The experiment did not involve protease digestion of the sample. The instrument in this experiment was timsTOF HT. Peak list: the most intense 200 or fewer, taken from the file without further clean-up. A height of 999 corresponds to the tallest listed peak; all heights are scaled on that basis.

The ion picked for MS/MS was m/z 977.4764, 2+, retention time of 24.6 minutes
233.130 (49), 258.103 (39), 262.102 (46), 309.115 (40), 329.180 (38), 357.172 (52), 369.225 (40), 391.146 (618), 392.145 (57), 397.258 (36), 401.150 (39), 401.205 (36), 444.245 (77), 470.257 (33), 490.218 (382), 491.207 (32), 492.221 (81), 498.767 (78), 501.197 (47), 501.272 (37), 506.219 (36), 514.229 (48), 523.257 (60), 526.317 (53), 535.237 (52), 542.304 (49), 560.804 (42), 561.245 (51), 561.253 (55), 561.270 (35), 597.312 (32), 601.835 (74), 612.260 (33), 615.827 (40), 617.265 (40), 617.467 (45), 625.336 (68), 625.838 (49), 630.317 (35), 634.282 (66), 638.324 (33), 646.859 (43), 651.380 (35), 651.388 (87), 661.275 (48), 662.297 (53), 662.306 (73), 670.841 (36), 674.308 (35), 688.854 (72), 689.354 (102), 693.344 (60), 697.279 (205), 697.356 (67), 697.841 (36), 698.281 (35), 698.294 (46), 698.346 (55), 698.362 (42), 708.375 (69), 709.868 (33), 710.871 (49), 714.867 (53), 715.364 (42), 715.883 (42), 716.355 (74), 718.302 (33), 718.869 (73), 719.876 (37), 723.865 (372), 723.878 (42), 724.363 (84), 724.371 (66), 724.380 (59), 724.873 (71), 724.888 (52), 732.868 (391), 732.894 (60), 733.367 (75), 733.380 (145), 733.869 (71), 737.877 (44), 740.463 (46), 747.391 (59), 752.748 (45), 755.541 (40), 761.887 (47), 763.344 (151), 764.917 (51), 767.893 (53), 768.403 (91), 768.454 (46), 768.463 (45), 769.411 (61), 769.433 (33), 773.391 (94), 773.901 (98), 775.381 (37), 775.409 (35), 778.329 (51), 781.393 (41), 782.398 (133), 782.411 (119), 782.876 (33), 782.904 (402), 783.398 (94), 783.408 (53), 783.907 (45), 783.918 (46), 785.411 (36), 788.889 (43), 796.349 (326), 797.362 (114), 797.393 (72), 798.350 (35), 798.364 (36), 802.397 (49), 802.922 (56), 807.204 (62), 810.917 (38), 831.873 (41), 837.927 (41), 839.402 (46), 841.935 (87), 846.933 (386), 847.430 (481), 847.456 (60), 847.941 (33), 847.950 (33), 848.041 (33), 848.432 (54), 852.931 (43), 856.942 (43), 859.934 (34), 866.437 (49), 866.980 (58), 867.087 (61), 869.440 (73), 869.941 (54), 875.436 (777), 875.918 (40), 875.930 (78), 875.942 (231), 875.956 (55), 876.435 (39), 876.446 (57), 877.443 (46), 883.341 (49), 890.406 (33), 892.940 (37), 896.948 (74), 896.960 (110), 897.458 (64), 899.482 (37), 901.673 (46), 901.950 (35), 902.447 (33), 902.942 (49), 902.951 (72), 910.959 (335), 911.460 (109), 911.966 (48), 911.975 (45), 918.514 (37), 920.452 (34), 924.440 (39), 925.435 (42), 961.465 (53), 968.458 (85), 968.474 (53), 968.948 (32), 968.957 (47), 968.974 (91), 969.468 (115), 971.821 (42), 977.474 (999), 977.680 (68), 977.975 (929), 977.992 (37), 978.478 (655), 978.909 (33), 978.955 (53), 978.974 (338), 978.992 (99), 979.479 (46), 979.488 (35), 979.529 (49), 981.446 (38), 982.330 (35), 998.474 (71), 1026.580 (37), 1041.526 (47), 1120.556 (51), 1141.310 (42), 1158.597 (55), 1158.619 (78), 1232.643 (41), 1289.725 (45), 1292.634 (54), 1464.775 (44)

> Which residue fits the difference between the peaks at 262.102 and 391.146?
The gap equals 129.044 and corresponds to glutamate (E), which has a residue mass of 129.043.

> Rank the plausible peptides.
1. SEGPYYVKPVATTAVEGAD, firm, 99%

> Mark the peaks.
977.474 precursor++, 977.975 precursor++ iso1, 875.436 b17++, 978.478 precursor++ iso2, 391.146 y4+, 847.430 b16++ iso1, 732.868 b14++, 846.933 b16++, 490.218 y5+, 723.865 b14-H2O++, 978.974 precursor++ iso3, 910.959 b18++, 796.349 b7+, 875.942 b17++ iso1, 697.279 b6+, 763.344 y8+, 782.411 b15++, 969.468 precursor-NH3++ iso1, 911.460 b18++ iso1, 773.901 b15-NH3++, 773.391 b15-H2O++, 968.974 precursor-NH3++, 724.363 b14-H2O++ iso1, 733.367 b14++ iso1, 869.440 y17++, 724.873 b14-H2O++ iso2, 733.869 b14++ iso2, 697.356 b13++, 724.371 b14-H2O++ iso1, 523.257 int PYYV, 392.145 y4+ iso1, 876.446 b17++ iso2, 561.253 y6+, 1158.597 y12+, 869.941 y17++ iso1, 1292.634 b12+, 662.297 y7+, 968.474 precursor-H2O++, 778.329 b7-H2O+, 1120.556 b10+, 866.437 b17-H2O++, 902.942 b18-H2O++ iso2, 710.871 y14++, 911.966 b18++ iso2, 262.102 y3+, 925.435 y18-NH3++, 837.927 b16-H2O++, 924.440 b8+, 401.205 int TAVE, 901.950 b18-H2O++, 698.281 b6+ iso1, 638.324 b12-NH3++, 902.447 b18-H2O++ iso1, 470.257 int PVATT

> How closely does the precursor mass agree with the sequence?
The deviation from the calculated m/z of 977.4756 is +0.8 ppm.

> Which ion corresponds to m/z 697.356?
At m/z 697.356: b13++, corresponding to the first 13 residues (SEGPYYVKPVATT), charge 2+.

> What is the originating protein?
26S proteasome non-ATPase regulatory subunit 5 (Psmd5, Q8BJY1), residues 486 to 504.